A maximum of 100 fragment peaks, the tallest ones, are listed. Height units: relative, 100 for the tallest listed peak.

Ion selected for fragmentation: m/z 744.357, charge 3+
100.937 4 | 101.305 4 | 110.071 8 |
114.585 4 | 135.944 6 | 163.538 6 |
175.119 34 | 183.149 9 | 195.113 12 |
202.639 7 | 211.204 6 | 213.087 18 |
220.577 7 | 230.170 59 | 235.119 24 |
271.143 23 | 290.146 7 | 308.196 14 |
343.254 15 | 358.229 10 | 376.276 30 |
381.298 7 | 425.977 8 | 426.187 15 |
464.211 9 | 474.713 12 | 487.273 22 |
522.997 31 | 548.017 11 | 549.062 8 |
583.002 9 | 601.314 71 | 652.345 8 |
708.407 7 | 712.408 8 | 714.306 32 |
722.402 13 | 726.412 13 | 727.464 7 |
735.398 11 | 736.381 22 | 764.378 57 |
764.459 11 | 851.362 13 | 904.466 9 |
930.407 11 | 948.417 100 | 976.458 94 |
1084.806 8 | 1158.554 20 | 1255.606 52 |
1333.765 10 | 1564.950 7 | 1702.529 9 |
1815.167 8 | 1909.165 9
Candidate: (tmt)-GAENYPDPPIPHSYSSDR
How sure: 0.99
PTMs: a TMT 6/10/11-plex tag on the N-terminus
Molecular formula: C95[13C]4H144N25[15N]O33
Monoisotopic mass: 2230.0494 Da
Cleavages seen: 12 of 17
Order taken from the database: G1-A2, P6-D7, P9-I10, S13-Y14
Labelled peaks: y1 175.119, y2 290.146, y4 464.211, y6 714.306, y7 851.362, y7(2+) 426.187, y8 948.417, y8(2+) 474.713, y10 1158.554, y11 1255.606, b2 358.229, b3 487.273, b4 601.314, b5 764.378, b7 976.458, y8-H2O 930.407, a5 736.381, internal PP 195.113, internal PD 213.087, internal PH 235.119, internal PPI 308.196, Imm-H 110.071, tag ion 230.170

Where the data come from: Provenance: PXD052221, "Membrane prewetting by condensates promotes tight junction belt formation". The sample was obtained from Canis lupus familiaris. Conditions of this sample: strain: MDCK-II. Cleavage enzyme: trypsin. Instrument used: Orbitrap Fusion Lumos.